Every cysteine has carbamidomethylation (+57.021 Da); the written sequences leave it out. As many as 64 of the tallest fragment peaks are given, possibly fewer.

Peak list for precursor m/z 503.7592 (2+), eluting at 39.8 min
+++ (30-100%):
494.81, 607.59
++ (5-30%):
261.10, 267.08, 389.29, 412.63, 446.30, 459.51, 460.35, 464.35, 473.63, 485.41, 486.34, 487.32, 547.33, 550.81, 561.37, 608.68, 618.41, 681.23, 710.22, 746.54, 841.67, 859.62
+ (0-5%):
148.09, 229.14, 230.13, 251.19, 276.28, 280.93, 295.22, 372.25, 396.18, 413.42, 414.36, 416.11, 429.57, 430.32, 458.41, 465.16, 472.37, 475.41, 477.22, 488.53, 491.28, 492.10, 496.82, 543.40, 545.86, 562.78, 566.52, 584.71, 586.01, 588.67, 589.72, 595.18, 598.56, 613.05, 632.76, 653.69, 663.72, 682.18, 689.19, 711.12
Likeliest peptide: FQLATGQLE
Conf.: 99%
Modified residues: none
Error: -9.2 ppm
Intensity explained: 48%
Specificity: one end was not made by the enzyme
Fragment annotation: 148.09: y1; 261.10: y2; 276.28: b2; 389.29: y3 or b3; 446.30: y4; 460.35: b4; 494.81: prec-H2O^2; 543.40: b5-H2O; 547.33: y5; 561.37: b5; 618.41: y6 or b6; 746.54: b7; 859.62: y8 or b8

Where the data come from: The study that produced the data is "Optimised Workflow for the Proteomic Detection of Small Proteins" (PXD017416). Organism(s): Bacillus subtilis subsp. subtilis str. 168. Experimental condition: strain: 168 trp+; material: cells (intracellular proteins); extract: Arg-C digest; method: LTQ Orbitrap Elite, CID. Fragmentation was carried out by CID. Fragment tolerance: 0.5 m/z.